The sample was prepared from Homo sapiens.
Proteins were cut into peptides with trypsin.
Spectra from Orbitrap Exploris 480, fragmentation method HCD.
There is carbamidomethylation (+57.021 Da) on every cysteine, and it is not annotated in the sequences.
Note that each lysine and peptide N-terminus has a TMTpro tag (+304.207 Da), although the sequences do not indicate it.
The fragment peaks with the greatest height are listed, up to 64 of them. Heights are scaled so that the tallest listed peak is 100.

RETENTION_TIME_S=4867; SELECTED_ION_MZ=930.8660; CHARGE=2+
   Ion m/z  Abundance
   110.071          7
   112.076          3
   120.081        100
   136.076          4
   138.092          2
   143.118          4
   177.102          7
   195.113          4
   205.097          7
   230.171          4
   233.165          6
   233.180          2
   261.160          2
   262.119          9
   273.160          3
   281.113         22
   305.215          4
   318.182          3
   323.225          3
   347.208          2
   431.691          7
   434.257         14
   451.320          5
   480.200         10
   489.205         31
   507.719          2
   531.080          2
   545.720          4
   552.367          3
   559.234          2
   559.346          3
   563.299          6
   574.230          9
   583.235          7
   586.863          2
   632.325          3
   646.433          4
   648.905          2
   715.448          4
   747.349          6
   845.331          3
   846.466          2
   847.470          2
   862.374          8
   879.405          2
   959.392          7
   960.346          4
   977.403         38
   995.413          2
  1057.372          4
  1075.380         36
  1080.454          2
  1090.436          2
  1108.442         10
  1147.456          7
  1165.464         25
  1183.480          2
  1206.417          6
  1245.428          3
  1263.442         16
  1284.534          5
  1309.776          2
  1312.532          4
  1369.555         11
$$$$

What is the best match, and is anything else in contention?
EES(+79.97)DDDMGFGLFD, confident

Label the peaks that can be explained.
281.113 y2; 434.257 b1; 563.299 b2; 845.331 b4; 960.346 b5; 1075.380 b6; 1206.417 b7; 1263.442 b8; 632.325 b3-H3PO4; 747.349 b4-H3PO4; 862.374 b5-H3PO4; 977.403 b6-H3PO4; 1057.372 b6-H2O; 1108.442 b7-H3PO4; 1165.464 b8-H3PO4; 1245.428 b8-H2O; 1312.532 b9-H3PO4; 1369.555 b10-H3PO4; 177.102 GF-CO internal; 205.097 GF internal; 233.165 LF-CO internal; 261.160 LF internal; 262.119 GFG internal; 318.182 FGL internal; 120.081 imm. F; 305.215 cleaved tag

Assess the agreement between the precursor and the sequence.
A theoretical m/z of 930.8639 puts the error at +2.2 ppm.